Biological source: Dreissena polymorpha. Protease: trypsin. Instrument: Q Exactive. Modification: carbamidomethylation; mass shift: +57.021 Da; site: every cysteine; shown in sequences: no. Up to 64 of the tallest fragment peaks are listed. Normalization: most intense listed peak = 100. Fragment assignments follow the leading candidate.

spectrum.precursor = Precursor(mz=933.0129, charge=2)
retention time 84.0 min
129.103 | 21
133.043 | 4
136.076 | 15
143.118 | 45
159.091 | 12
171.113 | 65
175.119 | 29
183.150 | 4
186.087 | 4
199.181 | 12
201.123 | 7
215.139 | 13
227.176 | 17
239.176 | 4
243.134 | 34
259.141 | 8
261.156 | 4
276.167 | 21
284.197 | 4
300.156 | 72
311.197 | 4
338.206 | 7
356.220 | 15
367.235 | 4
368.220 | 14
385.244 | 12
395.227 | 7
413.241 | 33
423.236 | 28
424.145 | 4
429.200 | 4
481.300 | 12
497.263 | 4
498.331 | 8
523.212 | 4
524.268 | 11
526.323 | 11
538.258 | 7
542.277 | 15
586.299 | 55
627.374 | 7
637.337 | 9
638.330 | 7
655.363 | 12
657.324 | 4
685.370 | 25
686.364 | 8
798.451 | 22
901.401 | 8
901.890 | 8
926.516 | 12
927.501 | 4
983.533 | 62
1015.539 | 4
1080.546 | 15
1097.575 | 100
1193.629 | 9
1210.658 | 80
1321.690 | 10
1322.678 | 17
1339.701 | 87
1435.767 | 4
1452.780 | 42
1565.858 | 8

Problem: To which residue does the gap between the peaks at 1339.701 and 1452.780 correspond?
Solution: They sit 113.079 apart, and that matches leucine or isoleucine (L/I) (residue mass 113.084).

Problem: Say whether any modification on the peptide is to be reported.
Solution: None to report.

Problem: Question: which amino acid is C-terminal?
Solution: R, arginine.

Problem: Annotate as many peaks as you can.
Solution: 175.119 = y_1 | 276.167 = y_2 | 423.236 = y_3 | 586.299 = y_4 | 685.370 = y_5 | 798.451 = y_6 | 926.516 = y_7 | 983.533 = y_8 | 1097.575 = y_9 | 1210.658 = y_10 | 1339.701 = y_11 | 1452.780 = y_12 | 1565.858 = y_13 | 171.113 = b_2 | 300.156 = b_3 | 413.241 = b_4 | 526.323 = b_5 | 655.363 = b_6 | 259.141 = y_2-NH3 | 1080.546 = y_9-NH3 | 1193.629 = y_10-NH3 | 1321.690 = y_11-H2O | 1322.678 = y_11-NH3 | 1435.767 = y_12-NH3 | 395.227 = b_4-H2O | 143.118 = a_2 | 385.244 = a_4 | 498.331 = a_5 | 627.374 = a_6 | 186.087 = int. GQ | 199.181 = int. LL-CO | 215.139 = int. LE-CO | 227.176 = int. LL | 243.134 = int. LE | 338.206 = int. LEL-H2O | 356.220 = int. LEL | 136.076 = imm(Y)

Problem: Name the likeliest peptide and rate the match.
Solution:
  GLELLELNGQLVYFTR, probability 0.99

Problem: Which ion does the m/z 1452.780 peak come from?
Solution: Peak at m/z 1452.780, assigned y_12: the last 12 residues (LELNGQLVYFTR), charge 1+.

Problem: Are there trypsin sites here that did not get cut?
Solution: No missed sites.

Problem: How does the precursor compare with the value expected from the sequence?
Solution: The theoretical m/z is 933.0120, which gives an error of +1.0 ppm.

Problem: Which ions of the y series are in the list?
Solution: y1, y2, y3, y4, y5, y6, y7, y8, y9, y10, y11, y12 and y13.